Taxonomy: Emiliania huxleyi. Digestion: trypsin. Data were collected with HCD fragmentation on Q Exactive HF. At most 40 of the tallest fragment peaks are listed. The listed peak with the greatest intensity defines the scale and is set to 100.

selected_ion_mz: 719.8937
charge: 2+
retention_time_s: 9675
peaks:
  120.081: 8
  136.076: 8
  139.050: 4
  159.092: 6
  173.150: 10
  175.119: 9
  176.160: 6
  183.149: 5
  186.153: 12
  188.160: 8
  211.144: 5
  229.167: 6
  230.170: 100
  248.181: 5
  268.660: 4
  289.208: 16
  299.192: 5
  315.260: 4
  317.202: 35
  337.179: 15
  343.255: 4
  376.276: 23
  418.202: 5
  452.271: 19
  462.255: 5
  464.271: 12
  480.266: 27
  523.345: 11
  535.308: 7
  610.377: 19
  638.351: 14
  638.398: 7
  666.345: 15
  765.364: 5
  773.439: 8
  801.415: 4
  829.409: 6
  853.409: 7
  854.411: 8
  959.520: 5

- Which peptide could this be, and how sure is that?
  1. [TMT6plex]-SYWYSFK[TMT6plex] (very high, 99%)

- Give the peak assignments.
  230.170 (tag ion) | 317.202 (b1) | 480.266 (b2) | 376.276 (y1) | 452.271 (a2) | 610.377 (y3) | 289.208 (a1) | 666.345 (b3) | 638.351 (a3) | 523.345 (y2) | 120.081 (immonium F) | 773.439 (y4) | 136.076 (immonium Y) | 829.409 (b4) | 159.092 (immonium W) | 462.255 (b2-H2O) | 959.520 (y5) | 801.415 (a4)

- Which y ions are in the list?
  y1, y2, y3, y4 and y5.

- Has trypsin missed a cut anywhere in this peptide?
  No missed sites.